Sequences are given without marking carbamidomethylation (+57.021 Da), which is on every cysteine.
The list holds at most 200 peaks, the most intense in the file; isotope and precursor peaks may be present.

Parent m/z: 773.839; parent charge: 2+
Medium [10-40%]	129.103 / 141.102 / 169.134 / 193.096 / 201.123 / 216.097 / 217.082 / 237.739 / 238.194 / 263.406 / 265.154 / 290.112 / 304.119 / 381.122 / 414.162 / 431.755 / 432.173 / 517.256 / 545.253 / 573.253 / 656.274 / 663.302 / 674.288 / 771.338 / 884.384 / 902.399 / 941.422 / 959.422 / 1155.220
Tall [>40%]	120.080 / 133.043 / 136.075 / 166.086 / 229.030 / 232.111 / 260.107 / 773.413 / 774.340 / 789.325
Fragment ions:
120.080: Imm-F
133.043: Imm-C(cam)
136.075: Imm-Y
166.086: y1
216.097: int(SQ)
217.082: b2
232.111: int(CV-CO)
260.107: int(CV)
265.154: y2
304.119: b3
381.122: int(GYC)
414.162: b4-H2O
432.173: b4
545.253: b5
674.288: b6
789.325: b7
884.384: b8-H2O
902.399: b8
941.422: b9-H2O
959.422: b9
Peptide candidates:
1) TDSQLEDLGYCVF | 0.99
Intensity explained: 62%
Cleavages seen: 10 of 12
Species: Homo sapiens
Observed mass: 1545.663 Da
Termini: one end was not made by the enzyme
Residues the ladder does not order: T1-D2, Y10-C11

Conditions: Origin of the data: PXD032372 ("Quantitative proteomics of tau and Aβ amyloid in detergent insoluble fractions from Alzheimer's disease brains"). Taxonomy: Homo sapiens. Sample conditions: material: frontal cortex; clinical group: Alzheimer's disease. Protease used: trypsin. Run on Orbitrap Eclipse, fragmented with HCD.